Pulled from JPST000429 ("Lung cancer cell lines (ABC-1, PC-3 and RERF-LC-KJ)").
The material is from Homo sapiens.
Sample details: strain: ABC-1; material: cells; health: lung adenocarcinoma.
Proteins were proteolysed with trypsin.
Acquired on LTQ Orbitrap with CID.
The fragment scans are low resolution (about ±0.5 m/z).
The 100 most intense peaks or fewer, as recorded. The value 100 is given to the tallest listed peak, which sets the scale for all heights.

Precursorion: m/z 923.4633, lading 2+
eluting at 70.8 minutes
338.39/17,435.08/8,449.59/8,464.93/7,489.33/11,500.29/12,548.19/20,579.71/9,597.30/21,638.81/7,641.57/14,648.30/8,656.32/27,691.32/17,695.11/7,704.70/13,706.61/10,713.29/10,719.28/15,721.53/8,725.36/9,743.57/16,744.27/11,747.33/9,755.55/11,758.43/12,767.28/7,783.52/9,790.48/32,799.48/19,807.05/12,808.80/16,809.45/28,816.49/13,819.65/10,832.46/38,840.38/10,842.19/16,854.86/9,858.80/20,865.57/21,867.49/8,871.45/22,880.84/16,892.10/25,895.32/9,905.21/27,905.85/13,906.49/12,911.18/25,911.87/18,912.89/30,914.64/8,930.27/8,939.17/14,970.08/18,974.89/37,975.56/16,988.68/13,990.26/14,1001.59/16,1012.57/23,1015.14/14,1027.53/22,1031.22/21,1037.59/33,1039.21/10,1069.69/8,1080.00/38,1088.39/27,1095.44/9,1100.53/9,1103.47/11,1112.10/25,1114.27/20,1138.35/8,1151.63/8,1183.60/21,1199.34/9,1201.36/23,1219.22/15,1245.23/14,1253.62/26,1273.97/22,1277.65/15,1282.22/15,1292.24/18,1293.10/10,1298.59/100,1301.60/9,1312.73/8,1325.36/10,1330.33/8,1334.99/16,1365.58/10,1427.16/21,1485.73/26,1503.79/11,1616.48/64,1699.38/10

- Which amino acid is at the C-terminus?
  Asparagine, N.

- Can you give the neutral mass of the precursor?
  1844.912 Da, from (m/z − 1.00728) × 2.

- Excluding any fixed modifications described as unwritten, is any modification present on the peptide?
  Nope.

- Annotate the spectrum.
  y8 871.45, y10 +GV 1027.53, y13 +PSS 1298.59, b5 548.19, b10 975.56, b11 +Q 1103.47, b13 +PT 1301.60, b15 +LA 1485.73, y7-H2O 725.36, b12-NH3 or y12-H2O 1183.60, parent-H2O 2+ 914.64

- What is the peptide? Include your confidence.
  ESFLAPSSGVQPTLAMPN
P(correct): 0.99

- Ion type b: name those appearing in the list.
  b5, b10, b11, b13 and b15.

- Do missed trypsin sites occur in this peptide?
  No missed cleavages.

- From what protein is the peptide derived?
  Desmoglein-2 (DSG2, Q14126), residues 1020 to 1037.